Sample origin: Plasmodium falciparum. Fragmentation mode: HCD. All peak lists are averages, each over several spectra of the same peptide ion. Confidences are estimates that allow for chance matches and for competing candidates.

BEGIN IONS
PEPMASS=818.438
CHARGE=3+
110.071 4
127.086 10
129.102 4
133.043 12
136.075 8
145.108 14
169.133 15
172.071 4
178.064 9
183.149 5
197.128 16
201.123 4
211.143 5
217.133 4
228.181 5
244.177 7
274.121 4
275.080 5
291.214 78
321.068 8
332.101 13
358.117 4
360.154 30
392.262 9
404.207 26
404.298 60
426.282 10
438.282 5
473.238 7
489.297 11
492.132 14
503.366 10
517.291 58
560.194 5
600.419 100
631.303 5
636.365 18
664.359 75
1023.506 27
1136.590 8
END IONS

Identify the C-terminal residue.
That is lysine (K).

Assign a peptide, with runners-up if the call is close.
{"(itraq4)-VC(cam)LFPFDLIC(cam)C(cam)NGIPVIK(itraq4)": "confident, 99%"}

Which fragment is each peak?
133.043 is imm C(cam), 145.108 is intact tag, 169.133 is int PV-28, 172.071 is int NG, 183.149 is int IP-28, 197.128 is int PV, 211.143 is int IP, 244.177 is b1, 274.121 is int C(cam)L, 275.080 is int C(cam)N, 291.214 is y1, 321.068 is int C(cam)C(cam), 332.101 is int C(cam)NG, 360.154 is int PFD, 404.207 is b2, 404.298 is y2, 473.238 is int PFDL, 489.297 is a3, 492.132 is int C(cam)C(cam)NG, 503.366 is y3, 517.291 is b3, 600.419 is y4, 636.365 is a4, 664.359 is b4, 1023.506 is b7, 1136.590 is b8

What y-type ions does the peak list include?
y1, y2, y3 and y4.

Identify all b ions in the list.
b1, b2, b3, b4, b7 and b8.

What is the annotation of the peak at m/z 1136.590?
At m/z 1136.590 the ion is b8, which denotes the first 8 residues (VCLFPFDL), charge 1+.